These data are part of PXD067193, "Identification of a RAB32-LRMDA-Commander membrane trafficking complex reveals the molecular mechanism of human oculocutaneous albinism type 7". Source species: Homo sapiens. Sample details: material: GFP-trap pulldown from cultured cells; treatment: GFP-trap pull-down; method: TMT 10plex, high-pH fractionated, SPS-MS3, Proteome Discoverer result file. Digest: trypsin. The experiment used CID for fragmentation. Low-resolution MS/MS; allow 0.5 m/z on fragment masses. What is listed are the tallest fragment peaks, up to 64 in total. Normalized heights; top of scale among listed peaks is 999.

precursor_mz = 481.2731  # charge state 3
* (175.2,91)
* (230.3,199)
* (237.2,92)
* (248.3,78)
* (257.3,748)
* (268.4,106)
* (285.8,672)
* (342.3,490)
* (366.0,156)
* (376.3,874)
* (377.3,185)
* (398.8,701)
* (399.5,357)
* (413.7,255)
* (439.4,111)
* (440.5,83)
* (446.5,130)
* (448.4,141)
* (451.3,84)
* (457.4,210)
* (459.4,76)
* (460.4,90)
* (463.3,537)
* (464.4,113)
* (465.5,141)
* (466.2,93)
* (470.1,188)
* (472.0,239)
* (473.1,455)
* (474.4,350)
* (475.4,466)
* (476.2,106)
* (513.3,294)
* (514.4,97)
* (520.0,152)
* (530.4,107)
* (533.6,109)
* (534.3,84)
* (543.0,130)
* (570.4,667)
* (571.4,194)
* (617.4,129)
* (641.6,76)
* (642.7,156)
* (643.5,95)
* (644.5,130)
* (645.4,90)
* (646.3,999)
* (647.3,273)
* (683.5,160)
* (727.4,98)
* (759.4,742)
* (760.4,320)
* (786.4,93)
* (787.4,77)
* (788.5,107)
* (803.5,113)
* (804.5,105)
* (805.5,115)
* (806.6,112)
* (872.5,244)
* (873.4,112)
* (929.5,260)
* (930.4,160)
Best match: (+229.16)-EDGN(+0.98)ILGHK(+229.16)
Posterior probability: 0.95
Not ruled out: none
Modified residues: a TMT 6/10/11-plex tag on the N-terminus, deamidation on N4 and a TMT 6/10/11-plex tag on K9; Calculated monoisotopic mass: 1440.7978 Da; Matched intensity: 58%; Backbone bonds with an ion: 5 of 8; Source protein: Green fluorescent protein (GFP, P42212); Residues: 132-140; Measured neutral mass: 1440.797 Da; Stretches of unproven order: E1-N4
Fragment matches: 646.3 = b4 | 376.3 = y1 | 257.3 = y2++ | 759.4 = b5 | 398.8 = y5++ | 285.8 = y3++ | 570.4 = y3 | 342.3 = y4++ | 475.4 = p-H2O+++ | 760.4 = b5 iso1 | 513.3 = y2 | 647.3 = b4 iso1 | 929.5 = b7 | 872.5 = b6 | 571.4 = y3 iso1 | 377.3 = y1 iso1 | 683.5 = y4 | 930.4 = b7 iso1 | 465.5 = b7++ | 873.4 = b6 iso1 | 514.4 = y2 iso1